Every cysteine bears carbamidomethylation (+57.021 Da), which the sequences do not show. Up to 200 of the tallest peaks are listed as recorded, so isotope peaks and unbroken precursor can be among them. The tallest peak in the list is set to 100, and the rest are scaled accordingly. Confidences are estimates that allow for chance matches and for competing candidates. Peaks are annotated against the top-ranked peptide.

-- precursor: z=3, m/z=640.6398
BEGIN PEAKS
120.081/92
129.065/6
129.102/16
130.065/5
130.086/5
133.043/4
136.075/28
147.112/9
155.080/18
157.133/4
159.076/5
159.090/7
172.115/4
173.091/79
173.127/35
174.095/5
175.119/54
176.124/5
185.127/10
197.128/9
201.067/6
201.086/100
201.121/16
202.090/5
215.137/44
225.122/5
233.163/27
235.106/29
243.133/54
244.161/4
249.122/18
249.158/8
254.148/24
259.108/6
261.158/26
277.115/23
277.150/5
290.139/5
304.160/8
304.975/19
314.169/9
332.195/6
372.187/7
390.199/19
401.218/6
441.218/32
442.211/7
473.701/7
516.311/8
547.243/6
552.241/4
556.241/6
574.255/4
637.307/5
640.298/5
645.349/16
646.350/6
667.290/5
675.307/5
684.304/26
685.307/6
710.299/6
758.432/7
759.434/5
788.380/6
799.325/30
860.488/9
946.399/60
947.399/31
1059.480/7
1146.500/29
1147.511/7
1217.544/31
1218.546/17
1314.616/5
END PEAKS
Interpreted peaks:
175.12  y1
304.16  y2
441.22  y3
556.24  y4
684.30  y5
799.33  y6
946.40  y7
473.70  y7++
1059.48  y8
1146.50  y9
1217.54  y10
201.09  b2
314.17  b3
173.09  a2
157.13  internal LA-CO
159.08  internal AS
173.13  internal SI-CO
185.13  internal LA
201.12  internal SI
215.14  internal EL-CO
225.12  internal EL-H2O
233.16  internal FL-CO
243.13  internal EL
249.12  internal EF-CO
259.11  internal EF-H2O
261.16  internal FL
277.12  internal EF
332.20  internal FLA
372.19  internal LEF-H2O
390.20  internal LEF
120.08  Imm-F
174.10  a2 M+1
176.12  y1 M+1
202.09  b2 M+1
685.31  y5 M+1
947.40  y7 M+1
1147.51  y9 M+1
1218.55  y10 M+1
Ranked matches:
* AELEFLASIFDQDHER | 99%
Calculated monoisotopic mass: 1918.9061 Da
Share of listed intensity explained: 74%
Bond coverage: 12 of 15
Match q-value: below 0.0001
Protein: Expressed sequence AA414768 (AA414768, A0ABJ3HP67)
Measured neutral mass: 1918.898 Da
Stretches of unproven order: A1-E2, E4-L6

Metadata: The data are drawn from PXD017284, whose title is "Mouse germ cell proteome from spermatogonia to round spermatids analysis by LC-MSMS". The material is from Mus musculus. The sample: material: male germ cells; fraction: fraction 1. Proteins were subjected to digestion with trypsin. Setup: Q Exactive HF, HCD.